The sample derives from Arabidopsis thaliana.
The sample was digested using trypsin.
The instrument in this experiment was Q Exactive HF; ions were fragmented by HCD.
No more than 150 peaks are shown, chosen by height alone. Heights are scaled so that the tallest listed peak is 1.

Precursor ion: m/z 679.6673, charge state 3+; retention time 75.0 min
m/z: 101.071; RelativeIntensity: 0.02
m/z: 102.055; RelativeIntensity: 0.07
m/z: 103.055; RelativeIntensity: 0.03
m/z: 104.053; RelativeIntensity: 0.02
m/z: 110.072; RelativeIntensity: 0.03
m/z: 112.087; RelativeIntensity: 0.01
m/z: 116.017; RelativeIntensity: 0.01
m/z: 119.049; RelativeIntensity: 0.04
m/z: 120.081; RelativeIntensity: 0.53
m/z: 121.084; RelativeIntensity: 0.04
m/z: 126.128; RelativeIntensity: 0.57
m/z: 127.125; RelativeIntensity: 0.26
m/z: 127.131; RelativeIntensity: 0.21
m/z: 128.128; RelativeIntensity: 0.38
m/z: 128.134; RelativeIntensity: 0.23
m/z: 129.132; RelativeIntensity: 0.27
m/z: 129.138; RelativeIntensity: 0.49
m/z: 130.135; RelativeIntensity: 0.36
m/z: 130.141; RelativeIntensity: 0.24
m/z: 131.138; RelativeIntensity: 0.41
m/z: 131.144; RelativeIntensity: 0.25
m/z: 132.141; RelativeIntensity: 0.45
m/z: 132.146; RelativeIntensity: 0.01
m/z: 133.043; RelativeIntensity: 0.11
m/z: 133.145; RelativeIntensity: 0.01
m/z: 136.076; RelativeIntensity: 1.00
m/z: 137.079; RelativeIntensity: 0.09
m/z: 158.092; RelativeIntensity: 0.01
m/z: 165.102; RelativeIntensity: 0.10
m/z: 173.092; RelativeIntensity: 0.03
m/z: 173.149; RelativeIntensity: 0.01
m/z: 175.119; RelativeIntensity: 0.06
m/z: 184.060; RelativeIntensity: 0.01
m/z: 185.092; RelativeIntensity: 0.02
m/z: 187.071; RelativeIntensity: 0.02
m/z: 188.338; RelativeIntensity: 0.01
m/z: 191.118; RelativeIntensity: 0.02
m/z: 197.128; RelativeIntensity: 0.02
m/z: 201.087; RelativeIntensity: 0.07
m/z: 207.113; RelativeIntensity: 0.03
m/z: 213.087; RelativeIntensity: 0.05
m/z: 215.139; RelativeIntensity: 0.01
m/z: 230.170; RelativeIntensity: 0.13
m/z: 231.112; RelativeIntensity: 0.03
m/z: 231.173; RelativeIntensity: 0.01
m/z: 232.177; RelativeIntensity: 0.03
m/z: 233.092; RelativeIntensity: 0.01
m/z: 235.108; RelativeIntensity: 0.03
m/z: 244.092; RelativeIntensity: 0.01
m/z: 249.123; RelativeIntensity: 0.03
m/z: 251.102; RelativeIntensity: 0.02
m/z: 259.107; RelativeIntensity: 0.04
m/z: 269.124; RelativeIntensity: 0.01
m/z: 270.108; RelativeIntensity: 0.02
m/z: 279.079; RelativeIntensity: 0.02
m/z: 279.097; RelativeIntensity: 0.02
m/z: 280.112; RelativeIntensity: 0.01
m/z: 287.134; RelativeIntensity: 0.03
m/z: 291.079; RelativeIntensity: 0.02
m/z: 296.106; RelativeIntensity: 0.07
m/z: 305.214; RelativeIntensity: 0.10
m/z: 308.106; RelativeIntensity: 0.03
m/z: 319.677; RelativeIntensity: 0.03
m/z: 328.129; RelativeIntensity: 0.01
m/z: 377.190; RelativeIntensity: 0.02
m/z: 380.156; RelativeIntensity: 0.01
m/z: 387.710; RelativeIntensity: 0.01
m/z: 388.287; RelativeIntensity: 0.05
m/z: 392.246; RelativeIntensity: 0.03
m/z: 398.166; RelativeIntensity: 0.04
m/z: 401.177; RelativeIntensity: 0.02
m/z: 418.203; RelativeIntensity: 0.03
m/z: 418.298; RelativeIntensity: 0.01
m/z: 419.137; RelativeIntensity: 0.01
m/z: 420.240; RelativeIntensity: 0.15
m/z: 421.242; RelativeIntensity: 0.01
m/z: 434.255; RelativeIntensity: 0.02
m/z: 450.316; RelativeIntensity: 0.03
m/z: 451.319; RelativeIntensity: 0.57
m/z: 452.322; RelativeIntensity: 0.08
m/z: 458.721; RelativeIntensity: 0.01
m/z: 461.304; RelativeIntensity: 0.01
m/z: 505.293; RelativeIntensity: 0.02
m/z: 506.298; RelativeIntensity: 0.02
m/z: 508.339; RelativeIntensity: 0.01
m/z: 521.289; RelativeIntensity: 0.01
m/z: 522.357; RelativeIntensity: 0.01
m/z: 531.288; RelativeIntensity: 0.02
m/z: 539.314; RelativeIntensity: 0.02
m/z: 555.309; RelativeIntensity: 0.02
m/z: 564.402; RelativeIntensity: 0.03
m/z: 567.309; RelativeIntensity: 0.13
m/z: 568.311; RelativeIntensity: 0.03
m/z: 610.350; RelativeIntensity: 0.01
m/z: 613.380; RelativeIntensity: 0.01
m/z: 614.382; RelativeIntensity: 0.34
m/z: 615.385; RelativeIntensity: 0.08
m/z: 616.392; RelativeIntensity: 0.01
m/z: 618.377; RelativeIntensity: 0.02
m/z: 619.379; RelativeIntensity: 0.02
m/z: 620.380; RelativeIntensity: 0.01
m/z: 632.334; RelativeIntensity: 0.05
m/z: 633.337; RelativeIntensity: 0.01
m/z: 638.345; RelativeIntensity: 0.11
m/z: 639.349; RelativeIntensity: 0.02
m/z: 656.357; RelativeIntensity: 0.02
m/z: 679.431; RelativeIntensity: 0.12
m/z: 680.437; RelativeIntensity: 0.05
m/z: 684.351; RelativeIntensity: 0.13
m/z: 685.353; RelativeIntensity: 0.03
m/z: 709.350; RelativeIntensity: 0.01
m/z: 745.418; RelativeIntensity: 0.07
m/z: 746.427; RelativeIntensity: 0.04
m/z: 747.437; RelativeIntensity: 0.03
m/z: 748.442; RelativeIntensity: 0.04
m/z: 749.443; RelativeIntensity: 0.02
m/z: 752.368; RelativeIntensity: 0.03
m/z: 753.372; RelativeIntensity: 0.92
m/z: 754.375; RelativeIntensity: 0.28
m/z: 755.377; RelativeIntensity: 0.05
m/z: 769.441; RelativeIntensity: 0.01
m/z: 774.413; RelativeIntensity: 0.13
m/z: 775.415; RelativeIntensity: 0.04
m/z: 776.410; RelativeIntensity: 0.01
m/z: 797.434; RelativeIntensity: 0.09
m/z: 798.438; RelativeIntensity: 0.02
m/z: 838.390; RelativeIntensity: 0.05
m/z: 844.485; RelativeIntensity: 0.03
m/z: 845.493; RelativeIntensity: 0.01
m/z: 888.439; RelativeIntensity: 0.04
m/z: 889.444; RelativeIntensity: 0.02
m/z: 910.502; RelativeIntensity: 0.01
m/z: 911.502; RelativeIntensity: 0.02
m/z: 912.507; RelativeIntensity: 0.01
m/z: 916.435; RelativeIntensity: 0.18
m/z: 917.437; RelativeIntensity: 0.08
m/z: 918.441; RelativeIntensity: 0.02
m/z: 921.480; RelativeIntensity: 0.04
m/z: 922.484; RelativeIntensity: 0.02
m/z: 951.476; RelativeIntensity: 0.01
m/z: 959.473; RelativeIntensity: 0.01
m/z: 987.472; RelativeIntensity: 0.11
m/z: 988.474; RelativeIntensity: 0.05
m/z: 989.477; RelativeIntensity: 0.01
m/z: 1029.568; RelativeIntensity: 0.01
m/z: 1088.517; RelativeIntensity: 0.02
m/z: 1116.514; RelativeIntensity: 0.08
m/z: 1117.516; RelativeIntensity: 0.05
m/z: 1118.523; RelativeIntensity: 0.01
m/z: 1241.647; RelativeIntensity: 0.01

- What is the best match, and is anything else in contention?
  [+304.2071]-DFADYAEFC[+57.0215]YK[+304.2071]
Probability correct: 99%

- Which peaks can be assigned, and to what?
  {"102.055": "imm E", "120.081": "imm F", "121.084": "imm F iso1", "126.128": "reporter", "127.125": "reporter", "127.131": "reporter", "128.128": "reporter", "128.134": "reporter", "129.132": "reporter", "129.138": "reporter", "130.135": "reporter", "130.141": "reporter", "131.138": "reporter", "131.144": "reporter", "132.141": "reporter", "132.146": "reporter", "133.043": "imm C(cam)", "133.145": "reporter", "136.076": "imm Y", "137.079": "imm Y iso1", "173.092": "int(AE-CO)", "187.071": "int(AD)", "201.087": "int(AE)", "207.113": "int(YA-CO)", "235.108": "int(YA)", "251.102": "int(DY-CO)", "279.097": "int(DY)", "280.112": "int(FC[+57.0215]-CO)", "305.214": "cleaved tag", "308.106": "int(FC[+57.0215])", "387.710": "y3(2+)", "392.246": "a1", "420.240": "b1", "421.242": "b1 iso1", "451.319": "y1", "452.322": "y1 iso1", "539.314": "a2", "567.309": "b2", "568.311": "b2 iso1", "610.350": "a3", "614.382": "y2", "615.385": "y2 iso1", "616.392": "y2 iso2", "638.345": "b3", "639.349": "b3 iso1", "753.372": "b4", "754.375": "b4 iso1", "755.377": "b4 iso2", "774.413": "y3", "775.415": "y3 iso1", "888.439": "a5", "889.444": "a5 iso1", "916.435": "b5", "917.437": "b5 iso1", "918.441": "b5 iso2", "921.480": "y4", "922.484": "y4 iso1", "959.473": "a6", "987.472": "b6", "988.474": "b6 iso1", "989.477": "b6 iso2", "1088.517": "a7", "1116.514": "b7", "1117.516": "b7 iso1", "1118.523": "b7 iso2"}

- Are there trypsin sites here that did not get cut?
  Missed sites: 0.

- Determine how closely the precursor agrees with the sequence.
  Calc. m/z 679.6688, error -2.3 ppm.